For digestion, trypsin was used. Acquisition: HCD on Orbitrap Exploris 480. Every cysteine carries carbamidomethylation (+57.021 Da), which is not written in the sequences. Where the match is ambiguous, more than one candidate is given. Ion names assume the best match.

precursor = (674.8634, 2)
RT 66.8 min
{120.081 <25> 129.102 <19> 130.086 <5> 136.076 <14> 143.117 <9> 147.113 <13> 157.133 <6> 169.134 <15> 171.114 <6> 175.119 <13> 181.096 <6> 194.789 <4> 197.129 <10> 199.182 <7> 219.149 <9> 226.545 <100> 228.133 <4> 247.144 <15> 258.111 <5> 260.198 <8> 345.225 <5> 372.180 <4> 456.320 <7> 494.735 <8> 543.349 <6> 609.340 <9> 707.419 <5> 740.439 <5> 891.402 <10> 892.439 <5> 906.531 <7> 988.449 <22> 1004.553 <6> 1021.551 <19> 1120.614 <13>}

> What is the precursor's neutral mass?
1347.712 Da, from (m/z − 1.00728) × 2.

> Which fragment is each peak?
  129.102 y1-H2O
  130.086 y1-NH3
  136.076 imm Y
  147.113 y1
  260.198 y2
  456.320 y4
  543.349 y5
  609.340 y11(2+)
  906.531 y8
  1021.551 y9
  1120.614 y10

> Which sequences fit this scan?
MPVDSIYSPVLK
Assignment confidence: 99%
Not ruled out: none found

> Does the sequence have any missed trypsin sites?
None present.

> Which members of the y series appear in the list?
y1, y2, y4, y5, y8, y9, y10 and y11.

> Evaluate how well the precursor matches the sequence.
Using the theoretical m/z of 674.8627, one obtains an error of +1.1 ppm.